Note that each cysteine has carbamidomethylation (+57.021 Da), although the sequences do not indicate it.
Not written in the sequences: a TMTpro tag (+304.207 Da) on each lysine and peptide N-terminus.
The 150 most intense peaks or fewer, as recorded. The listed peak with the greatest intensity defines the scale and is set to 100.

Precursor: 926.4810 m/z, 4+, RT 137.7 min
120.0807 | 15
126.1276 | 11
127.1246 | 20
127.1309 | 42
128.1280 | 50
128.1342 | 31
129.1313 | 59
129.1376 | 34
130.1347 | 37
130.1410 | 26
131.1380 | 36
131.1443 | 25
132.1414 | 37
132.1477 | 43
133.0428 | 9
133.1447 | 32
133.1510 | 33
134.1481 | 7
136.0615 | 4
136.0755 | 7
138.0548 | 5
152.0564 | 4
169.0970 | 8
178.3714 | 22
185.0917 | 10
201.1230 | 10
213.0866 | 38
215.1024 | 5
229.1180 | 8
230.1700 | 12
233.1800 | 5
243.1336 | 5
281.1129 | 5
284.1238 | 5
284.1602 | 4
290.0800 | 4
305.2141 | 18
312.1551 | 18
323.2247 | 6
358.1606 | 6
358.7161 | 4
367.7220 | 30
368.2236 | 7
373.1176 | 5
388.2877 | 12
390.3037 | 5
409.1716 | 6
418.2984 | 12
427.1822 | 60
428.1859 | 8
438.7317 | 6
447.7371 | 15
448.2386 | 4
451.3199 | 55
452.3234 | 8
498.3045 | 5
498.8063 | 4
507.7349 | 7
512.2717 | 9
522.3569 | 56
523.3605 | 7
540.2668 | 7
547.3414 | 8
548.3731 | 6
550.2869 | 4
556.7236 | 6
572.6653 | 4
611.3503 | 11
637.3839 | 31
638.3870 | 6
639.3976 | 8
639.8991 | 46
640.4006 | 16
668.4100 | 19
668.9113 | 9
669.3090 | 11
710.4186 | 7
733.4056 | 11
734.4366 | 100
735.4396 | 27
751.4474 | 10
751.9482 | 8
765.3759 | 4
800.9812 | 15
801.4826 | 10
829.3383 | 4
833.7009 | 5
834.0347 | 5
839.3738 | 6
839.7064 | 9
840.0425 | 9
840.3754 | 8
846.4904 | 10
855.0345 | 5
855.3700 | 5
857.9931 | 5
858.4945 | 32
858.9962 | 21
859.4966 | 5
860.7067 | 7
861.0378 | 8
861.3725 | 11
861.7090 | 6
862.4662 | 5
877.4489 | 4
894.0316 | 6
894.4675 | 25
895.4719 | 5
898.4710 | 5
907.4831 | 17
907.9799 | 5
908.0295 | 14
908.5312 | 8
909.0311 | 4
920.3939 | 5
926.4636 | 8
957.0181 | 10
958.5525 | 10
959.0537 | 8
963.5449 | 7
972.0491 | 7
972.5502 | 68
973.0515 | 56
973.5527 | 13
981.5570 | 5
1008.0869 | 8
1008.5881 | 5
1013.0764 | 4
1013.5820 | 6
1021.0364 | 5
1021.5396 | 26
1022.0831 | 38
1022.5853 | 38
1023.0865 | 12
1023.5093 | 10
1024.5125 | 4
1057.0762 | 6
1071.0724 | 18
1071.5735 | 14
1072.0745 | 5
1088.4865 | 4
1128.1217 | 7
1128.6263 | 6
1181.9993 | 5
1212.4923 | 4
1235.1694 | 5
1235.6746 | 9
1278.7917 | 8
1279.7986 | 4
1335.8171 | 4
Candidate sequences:
* LEGELKGPS[Phospho]VDVEVPDVDLECPDAK	99%
Precursor error: +0.4 ppm
Explained intensity: 82%
Bonds covered: 16 of 24
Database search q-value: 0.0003
Protein: AHNAK nucleoprotein (Ahnak, E9Q616)
Species: Mus musculus
Neutral mass: 3701.895 Da
Fragment matches: 126.1276 [reporter ion]; 127.1246 [reporter ion]; 127.1309 [reporter ion]; 128.1280 [reporter ion]; 128.1342 [reporter ion]; 129.1313 [reporter ion]; 129.1376 [reporter ion]; 130.1347 [reporter ion]; 130.1410 [reporter ion]; 131.1380 [reporter ion]; 131.1443 [reporter ion]; 132.1414 [reporter ion]; 132.1477 [reporter ion]; 133.0428 [imm C(cam)]; 133.1447 [reporter ion]; 133.1510 [reporter ion]; 134.1481 [reporter ion]; 185.0917 [int PD-28]; 201.1230 [int VE-28]; 213.0866 [int PD]; 215.1024 [int VD]; 229.1180 [int VE]; 243.1336 [int EL]; 284.1238 [int PDA]; 290.0800 [int EC]; 305.2141 [tag ion]; 312.1551 [int VPD]; 358.1606 [int DLE]; 358.7161 [y4-18^2]; 367.7220 [y4^2]; 368.2236 [y4^2+i]; 373.1176 [int CPD]; 390.3037 [a1]; 418.2984 [b1]; 427.1822 [int PDVD]; 428.1859 [int PDVD+i]; 438.7317 [y5-18^2]; 447.7371 [y5^2]; 448.2386 [y5^2+i]; 451.3199 [y1]; 452.3234 [y1+i]; 522.3569 [y2]; 523.3605 [y2+i]; 540.2668 [int PDVDL]; 547.3414 [b2]; 637.3839 [y3]; 638.3870 [y3+i]; 639.8991 [b6^2]; 640.4006 [b6^2+i]; 668.4100 [b7^2]; 668.9113 [b7^2+i]; 669.3090 [int PDVDLE]; 733.4056 [b4]; 734.4366 [y4]; 735.4396 [y4+i]; 751.4474 [b9-98^2]; 751.9482 [b9-98^2+i]; 800.9812 [b10-98^2]; 801.4826 [b10-98^2+i]; 846.4904 [b5]; 858.4945 [b11-98^2]; 858.9962 [b11-98^2+i]; 859.4966 [b11-98^2+2i]; 877.4489 [y5-17]; 894.4675 [y5]; 895.4719 [y5+i]; 898.4710 [b11-18^2]; 907.4831 [b11^2]; 907.9799 [b11^2+i]; 908.0295 [b12-98^2]; 908.5312 [b12-98^2+i]; 909.0311 [b12-98^2+2i]; 957.0181 [b12^2]; 972.5502 [b13-98^2]; 973.0515 [b13-98^2+i]; 973.5527 [b13-98^2+2i]; 1021.5396 [b13^2]; 1022.0831 [b14-98^2]; 1022.5853 [b14-98^2+i]; 1023.0865 [b14-98^2+2i]; 1023.5093 [y6]; 1024.5125 [y6+i]; 1071.0724 [b14^2]; 1071.5735 [b14^2+i]; 1072.0745 [b14^2+2i]; 1128.1217 [b16-98^2]; 1128.6263 [b16-98^2+i]; 1235.1694 [b18-98^2]; 1235.6746 [b18-98^2+i]; 1278.7917 [b6]; 1279.7986 [b6+i]; 1335.8171 [b7]

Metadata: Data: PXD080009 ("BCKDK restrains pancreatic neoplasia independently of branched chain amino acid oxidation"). The sample was taken from Mus musculus. Mouse pancreas tissue from a KRAS G12D PanIN model was analysed to study the role of BCKDK and BCKDH complex loss in pancreatic neoplasia. Phosphopeptides were enriched and quantified with TMT 16-plex labelling. Recorded for this sample: material: pancreas tissue; extract: phosphopeptide enrichment (Fe-NTA). Proteins were proteolysed with trypsin. Data were collected with HCD fragmentation on Orbitrap Fusion Lumos.